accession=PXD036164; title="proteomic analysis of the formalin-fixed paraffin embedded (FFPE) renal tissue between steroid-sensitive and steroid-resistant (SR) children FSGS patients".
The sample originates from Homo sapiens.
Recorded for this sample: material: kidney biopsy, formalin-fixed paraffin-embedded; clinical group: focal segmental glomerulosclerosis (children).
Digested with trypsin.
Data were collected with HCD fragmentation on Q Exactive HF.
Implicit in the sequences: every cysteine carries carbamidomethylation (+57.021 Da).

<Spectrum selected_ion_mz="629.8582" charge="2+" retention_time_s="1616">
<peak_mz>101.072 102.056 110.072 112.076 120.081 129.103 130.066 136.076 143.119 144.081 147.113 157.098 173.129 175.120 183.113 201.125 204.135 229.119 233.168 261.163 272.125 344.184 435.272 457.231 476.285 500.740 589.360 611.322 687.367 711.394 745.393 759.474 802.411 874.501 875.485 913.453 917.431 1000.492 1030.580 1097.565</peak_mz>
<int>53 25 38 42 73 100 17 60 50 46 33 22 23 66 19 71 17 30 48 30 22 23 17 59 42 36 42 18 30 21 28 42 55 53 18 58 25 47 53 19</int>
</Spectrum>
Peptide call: VEK[Formyl]DGLILTSR (confidence 90%)
Modifications: formylation on K3
Monoisotopic mass: 1257.6929 Da
Precursor mass error: +7.1 ppm
Cleavages seen: 6 of 10
Taxon: Homo sapiens
Residues whose order the peaks leave open: V1-E2, G5-L6, L8-S10
Fragment assignments:
  201.125 a2
  175.120 y1
  874.501 y8
  1030.580 y9
  476.285 y4
  589.360 y5
  759.474 y7
  229.119 b2
  102.056 imm E